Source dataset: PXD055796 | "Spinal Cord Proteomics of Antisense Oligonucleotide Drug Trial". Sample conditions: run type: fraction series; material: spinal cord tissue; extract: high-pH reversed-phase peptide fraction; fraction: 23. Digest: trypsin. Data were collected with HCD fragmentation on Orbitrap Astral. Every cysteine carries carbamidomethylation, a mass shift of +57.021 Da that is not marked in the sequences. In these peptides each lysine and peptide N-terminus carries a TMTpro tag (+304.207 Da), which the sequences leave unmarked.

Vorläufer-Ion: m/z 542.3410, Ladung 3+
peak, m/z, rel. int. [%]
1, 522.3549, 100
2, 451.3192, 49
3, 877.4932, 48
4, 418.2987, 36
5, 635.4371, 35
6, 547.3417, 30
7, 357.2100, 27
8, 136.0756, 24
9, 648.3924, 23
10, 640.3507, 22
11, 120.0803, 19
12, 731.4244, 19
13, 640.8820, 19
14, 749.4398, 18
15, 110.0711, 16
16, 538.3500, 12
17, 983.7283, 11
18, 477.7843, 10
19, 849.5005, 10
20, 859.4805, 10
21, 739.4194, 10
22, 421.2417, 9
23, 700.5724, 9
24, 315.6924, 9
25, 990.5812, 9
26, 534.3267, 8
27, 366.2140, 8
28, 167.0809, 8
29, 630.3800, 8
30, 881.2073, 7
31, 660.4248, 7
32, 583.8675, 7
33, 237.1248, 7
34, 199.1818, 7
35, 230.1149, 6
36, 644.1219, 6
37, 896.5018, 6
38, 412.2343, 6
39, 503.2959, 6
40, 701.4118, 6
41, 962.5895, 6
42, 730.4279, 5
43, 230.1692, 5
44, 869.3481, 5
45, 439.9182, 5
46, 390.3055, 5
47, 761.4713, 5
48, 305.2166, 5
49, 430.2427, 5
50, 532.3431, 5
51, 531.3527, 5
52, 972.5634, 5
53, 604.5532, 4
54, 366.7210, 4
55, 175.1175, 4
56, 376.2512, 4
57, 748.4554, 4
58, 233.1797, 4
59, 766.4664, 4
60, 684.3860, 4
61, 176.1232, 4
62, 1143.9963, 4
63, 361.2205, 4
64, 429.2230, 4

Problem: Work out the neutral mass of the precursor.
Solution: 1624.001 Da, found by subtracting 1.00728 from the m/z and multiplying the difference by 3.

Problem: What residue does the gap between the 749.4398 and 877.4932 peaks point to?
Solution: Subtraction gives 128.0534, which matches the residue mass of glutamine (Q) (128.0586).

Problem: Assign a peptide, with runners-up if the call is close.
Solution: LETTQLLAK - confident, 99%

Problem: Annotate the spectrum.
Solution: int. TQ (230.1149), tag ion (305.2166), a1 (390.3055), b1 (418.2987), y1 (451.3192), y2 (522.3549), b2 (547.3417), b3-H2O (630.3800), y3 (635.4371), b3 (648.3924), b4-H2O (731.4244), b4 (749.4398), a5 (849.5005), b5-H2O (859.4805), b5 (877.4932), a6 (962.5895), b6-H2O (972.5634), b6 (990.5812)

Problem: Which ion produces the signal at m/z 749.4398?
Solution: m/z: 749.4398 | Ion: b4 | Description: the first 4 residues (LETT), charge 1+

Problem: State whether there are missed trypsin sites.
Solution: No.

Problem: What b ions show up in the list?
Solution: b1, b2, b3, b4, b5 and b6.

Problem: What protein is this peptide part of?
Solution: Epimerase family protein SDR39U1 (SDR39U1, Q9NRG7), residues 83 to 91.